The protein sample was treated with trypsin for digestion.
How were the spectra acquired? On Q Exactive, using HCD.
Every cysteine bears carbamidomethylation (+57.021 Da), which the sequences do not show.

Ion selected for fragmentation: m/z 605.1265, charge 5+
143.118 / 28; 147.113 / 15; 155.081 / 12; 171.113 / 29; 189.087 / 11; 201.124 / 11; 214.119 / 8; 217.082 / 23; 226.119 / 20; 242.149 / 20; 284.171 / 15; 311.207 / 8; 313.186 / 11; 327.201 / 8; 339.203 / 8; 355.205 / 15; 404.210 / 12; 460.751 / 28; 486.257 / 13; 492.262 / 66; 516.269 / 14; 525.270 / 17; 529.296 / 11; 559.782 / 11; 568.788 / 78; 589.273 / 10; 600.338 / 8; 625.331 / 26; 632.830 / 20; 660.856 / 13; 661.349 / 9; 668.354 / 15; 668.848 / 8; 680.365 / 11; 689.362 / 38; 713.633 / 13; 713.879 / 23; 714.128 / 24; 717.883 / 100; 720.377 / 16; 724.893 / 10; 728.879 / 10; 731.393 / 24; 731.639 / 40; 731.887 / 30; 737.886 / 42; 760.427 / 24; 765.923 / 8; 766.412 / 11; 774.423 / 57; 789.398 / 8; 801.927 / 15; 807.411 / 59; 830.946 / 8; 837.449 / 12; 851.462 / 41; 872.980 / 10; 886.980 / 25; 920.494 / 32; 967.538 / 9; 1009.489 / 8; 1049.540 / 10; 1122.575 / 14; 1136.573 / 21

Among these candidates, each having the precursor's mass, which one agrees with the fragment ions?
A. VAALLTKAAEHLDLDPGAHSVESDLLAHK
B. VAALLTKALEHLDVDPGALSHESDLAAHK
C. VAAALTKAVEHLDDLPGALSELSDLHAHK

C
Matched b and y ions by option: 5 for A, 5 for B and 22 for C.

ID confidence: 99%
Fragment ions:
- 717.883: b14(2+)
- 568.788: y10(2+)
- 807.411: y7
- 774.423: b15(2+)
- 737.886: y14(2+)
- 851.462: b17(2+)
- 689.362: y13(2+)
- 920.494: y8
- 171.113: b2
- 460.751: y8(2+)
- 143.118: a2
- 625.331: y11(2+)
- 886.980: b18(2+)
- 217.082: internal SE
- 1136.573: y10
- 242.149: b3
- 226.119: internal PGA
- 525.270: y9(2+)
- 720.377: y6
- 355.205: y3
- 284.171: y2
- 147.113: y1
- 516.269: y9-H2O(2+)
- 404.210: y7(2+)
- 155.081: internal PG
- 559.782: y10-H2O(2+)
- 313.186: b4
- 189.087: internal SE-CO
- 201.124: internal LS
- 728.879: y14-H2O(2+)
- 1049.540: y9
- 339.203: internal LPGA
- 214.119: internal AAA
- 327.201: internal AAAL
- 789.398: y7-H2O